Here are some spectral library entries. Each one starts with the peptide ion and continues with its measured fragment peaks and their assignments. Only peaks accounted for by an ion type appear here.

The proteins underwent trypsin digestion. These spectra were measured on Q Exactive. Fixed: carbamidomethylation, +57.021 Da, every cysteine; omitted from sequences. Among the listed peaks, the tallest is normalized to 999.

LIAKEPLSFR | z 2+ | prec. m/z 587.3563
102.056	38	imm E
120.081	512	imm F
158.094	37	y1-NH3
175.120	525	y1
199.181	552	a2
227.175	194	b2
438.750	49	y7++
619.356	999	y5
730.390	49	y6-H2O
748.397	292	y6
876.491	58	y7
947.534	630	y8
Conf.: very high